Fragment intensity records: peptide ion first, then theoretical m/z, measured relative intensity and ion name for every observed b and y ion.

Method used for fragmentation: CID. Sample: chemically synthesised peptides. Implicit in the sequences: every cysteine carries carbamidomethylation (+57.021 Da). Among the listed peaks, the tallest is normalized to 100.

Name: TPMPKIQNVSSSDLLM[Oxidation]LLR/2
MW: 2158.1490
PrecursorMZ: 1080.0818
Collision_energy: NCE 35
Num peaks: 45
330.148 1 b3
401.287 2 y3
427.201 1 b4
505.279 1 b9++
532.294 1 y9++
548.323 3 y4
555.296 3 b5
592.311 1 b11++
625.345 1 y11++
661.407 2 y5
668.380 6 b6
682.366 1 y12++
693.340 1 b13++
746.395 1 y13++
774.491 13 y6
796.439 6 b7
806.424 1 b15++
866.985 6 y15++
889.518 3 y7
910.482 3 b8
915.511 100 y16++
936.484 4 b17++
976.550 4 y8
981.032 23 y17++
993.026 3 b18++
1009.550 12 b9
1029.558 6 y18++
1063.582 11 y9
1096.582 3 b10
1150.614 23 y10
1183.614 2 b11
1249.682 7 y11
1270.646 2 b12
1363.725 14 y12
1385.673 12 b13
1491.784 16 y13
1498.757 2 b14
1604.868 11 y14
1611.841 3 b15
1732.963 1 y15
1758.876 1 b16
1830.015 4 y16
1871.961 1 b17
1961.056 1 y17
1985.045 2 b18

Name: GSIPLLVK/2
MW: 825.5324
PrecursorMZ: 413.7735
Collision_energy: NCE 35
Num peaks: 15
145.061 3 b2
147.113 2 y1
246.181 1 y2
258.145 12 b3
285.205 2 y5++
341.747 20 y6++
355.198 1 b4
359.265 1 y3
385.263 1 y7++
468.282 1 b5
472.349 1 y4
569.402 100 y5
581.366 2 b6
680.434 4 b7
682.486 10 y6

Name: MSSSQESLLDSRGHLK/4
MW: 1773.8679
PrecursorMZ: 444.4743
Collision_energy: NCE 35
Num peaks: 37
133.090 1 y3+++
147.113 4 y1
152.097 1 y4+++
199.132 3 y3++
204.131 1 y5+++
219.080 4 b2
233.142 1 y6+++
260.197 4 y2
306.112 1 b3
309.179 3 y8+++
346.873 10 y9+++
349.209 47 y6++
375.884 21 y10+++
393.144 9 b4
406.722 18 y7++
418.898 7 y11+++
454.277 2 y4
461.584 1 y12+++
463.264 77 y8++
490.595 2 y13+++
505.900 3 b14+++
519.806 60 y9++
521.202 23 b5
543.595 8 b15+++
548.616 23 y15+++
563.322 100 y10++
627.844 50 y11++
650.245 8 b6
661.306 2 b12++
691.873 1 y12++
697.410 1 y6
735.389 1 y13++
737.277 5 b7
778.905 1 y14++
812.437 1 y7
850.361 3 b8
963.445 1 b9

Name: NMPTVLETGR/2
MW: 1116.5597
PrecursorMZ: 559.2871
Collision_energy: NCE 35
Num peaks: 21
175.119 1 y1
232.140 1 y2
246.091 16 b2
288.161 1 y5++
333.188 2 y3
343.143 1 b3
388.219 1 y7++
436.745 72 y8++
444.191 2 b4
462.231 5 y4
502.266 4 y9++
543.260 8 b5
575.315 10 y5
656.344 3 b6
674.383 2 y6
775.431 2 y7
785.386 3 b7
872.484 100 y8
886.434 2 b8
943.455 1 b9
1003.524 1 y9

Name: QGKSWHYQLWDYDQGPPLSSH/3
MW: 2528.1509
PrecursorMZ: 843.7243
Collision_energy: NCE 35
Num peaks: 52
243.109 3 y2
294.150 3 b5++
314.182 3 b3
319.169 3 y6++
330.141 14 y3
362.680 2 b6++
401.214 3 b4
411.709 5 y8++
443.225 4 y4
444.212 4 b7++
469.222 5 y9++
508.241 7 b8++
540.278 9 y5
550.754 6 y10++
564.783 7 b9++
587.294 5 b5
608.267 8 y11++
637.330 95 y6
657.823 15 b10++
694.352 100 y7
701.307 19 y12++
715.336 37 b11++
724.353 11 b6
757.849 18 y13++
796.868 16 b12++
821.878 32 y14++
822.410 46 y8
854.381 9 b13++
887.416 7 b7
903.410 15 y15++
937.437 56 y9
946.921 46 b15++
971.940 10 y16++
995.448 7 b16++
1015.474 7 b8
1064.979 6 y17++
1100.501 80 y10
1100.516 80 b18++
1128.558 8 b9
1144.032 18 b19++
1172.543 8 y19++
1201.053 4 y20++
1215.528 51 y11
1314.638 2 b10
1401.607 21 y12
1429.665 2 b11
1514.691 5 y13
1592.728 1 b12
1642.750 1 y14
1707.755 1 b13
1805.813 1 y15
1835.814 1 b14

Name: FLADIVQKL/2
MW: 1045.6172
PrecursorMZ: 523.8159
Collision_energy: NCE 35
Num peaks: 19
244.166 1 y4++
260.197 15 y2
261.160 37 b2
332.197 9 b3
358.221 1 y6++
388.255 9 y3
393.740 1 y7++
447.224 8 b4
450.282 3 y8++
458.269 28 b8++
487.324 20 y4
560.308 18 b5
600.408 7 y5
659.376 14 b6
715.435 23 y6
786.472 100 y7
787.435 63 b7
899.556 3 y8
915.530 14 b8

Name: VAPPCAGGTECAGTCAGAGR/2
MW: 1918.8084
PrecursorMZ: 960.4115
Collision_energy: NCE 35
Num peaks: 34
360.199 1 y4
431.236 1 y5
525.249 1 b5
555.227 1 y11++
591.267 1 y6
596.286 1 b6
634.261 1 y13++
653.308 1 b7
692.314 1 y7
698.291 1 y15++
749.336 1 y8
778.306 1 y16++
811.377 1 b9
820.373 1 y9
826.832 1 y17++
875.359 100 y18++
910.877 2 y19++
940.419 1 b10
980.404 1 y10
1100.450 1 b11
1109.446 1 y11
1171.487 1 b12
1210.494 1 y12
1228.509 1 b13
1267.515 1 y13
1324.537 2 y14
1395.574 1 y15
1489.587 1 b15
1560.624 1 b16
1617.645 1 b17
1652.657 1 y17
1688.682 1 b18
1745.704 1 b19
1749.710 1 y18

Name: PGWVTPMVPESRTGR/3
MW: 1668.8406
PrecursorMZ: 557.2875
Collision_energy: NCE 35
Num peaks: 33
167.098 1 y3++
175.119 2 y1
232.140 1 y2
245.148 3 y4++
288.664 11 y5++
333.188 2 y3
341.161 28 b3
353.186 1 y6++
401.712 9 y7++
440.229 22 b4
451.246 4 y8++
489.289 7 y4
516.766 7 y9++
541.277 17 b5
565.293 43 y10++
576.321 4 y5
615.817 100 y11++
638.330 2 b6
665.351 63 y12++
669.337 2 b12++
705.364 5 y6
748.372 2 b14++
758.390 80 y13++
769.370 4 b7
786.901 71 y14++
802.417 8 y7
868.439 7 b8
901.485 1 y8
965.491 1 b9
1032.526 1 y9
1094.534 2 b10
1129.578 1 y10
1337.667 1 b12

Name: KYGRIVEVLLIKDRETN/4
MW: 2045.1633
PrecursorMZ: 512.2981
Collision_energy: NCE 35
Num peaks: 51
169.101 2 b4+++
175.097 1 b3++
206.796 1 b5+++
234.108 4 y2
253.148 2 b4++
260.130 1 y4++
282.833 2 b7+++
292.166 2 b2
292.491 2 y7+++
330.186 2 y8+++
349.187 2 b3
353.550 2 b9+++
359.224 3 b6++
363.151 3 y3
381.691 17 y6++
391.245 3 b10+++
400.903 3 y10+++
423.745 7 b7++
438.233 23 y7++
471.638 6 b12+++
476.940 10 y12+++
519.252 11 y4
529.821 14 b9++
551.317 6 y9++
562.014 3 b14+++
585.676 67 y15+++
586.364 79 b10++
600.851 12 y10++
605.028 11 b15+++
618.372 8 b5
634.279 100 y5
638.711 19 b16+++
640.030 5 y16+++
642.906 13 b11++
665.372 14 y11++
706.953 2 b12++
714.906 5 y12++
717.441 4 b6
762.374 33 y6
764.466 5 b13++
771.448 2 y13++
842.517 1 b14++
846.483 2 b7
849.499 2 y14++
875.458 8 y7
945.552 2 b8
959.541 1 y16++
988.542 2 y8
1058.636 1 b9
1171.720 1 b10
1284.804 1 b11

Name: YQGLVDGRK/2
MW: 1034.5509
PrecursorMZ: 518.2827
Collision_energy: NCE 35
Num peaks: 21
147.113 1 y1
238.135 1 y4++
287.669 1 y5++
292.129 31 b2
303.214 2 y2
344.211 1 y6++
349.151 18 b3
360.235 29 y3
372.722 13 y7++
436.751 15 y8++
445.230 4 b8++
462.235 14 b4
475.262 56 y4
561.303 8 b5
574.331 46 y5
676.330 12 b6
687.415 8 y6
733.352 1 b7
744.436 100 y7
872.495 2 y8
889.453 4 b8

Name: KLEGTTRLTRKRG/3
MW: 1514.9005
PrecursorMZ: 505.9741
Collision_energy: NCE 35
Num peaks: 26
186.118 1 b3++
232.140 2 y2
242.186 5 b2
258.672 1 y4++
309.196 2 y5++
315.676 1 b6++
360.235 8 y3
365.738 2 y6++
371.229 14 b3
393.727 3 b7++
428.250 50 b4
443.788 4 y7++
450.269 2 b8++
494.312 15 y8++
516.336 1 y4
529.298 2 b5
573.347 88 y10++
578.844 7 b10++
617.384 12 y5
637.868 90 y11++
694.410 100 y12++
720.942 1 b12++
730.468 1 y6
786.447 1 b7
899.531 2 b8
1156.680 1 b10

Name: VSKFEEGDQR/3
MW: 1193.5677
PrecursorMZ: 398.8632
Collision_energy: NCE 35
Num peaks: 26
158.105 1 b3++
175.119 1 y1
187.108 3 b2
209.606 1 y3++
238.117 2 y4++
296.160 1 b5++
303.178 22 y2
315.203 1 b3
360.682 5 b6++
367.159 1 y6++
389.193 2 b7++
418.204 2 y3
440.693 1 y7++
446.706 11 b8++
462.271 1 b4
475.226 8 y4
504.741 25 y8++
510.735 1 b9++
548.257 100 y9++
591.314 1 b5
604.269 2 y5
720.356 1 b6
733.311 1 y6
777.378 1 b7
880.380 1 y7
892.405 1 b8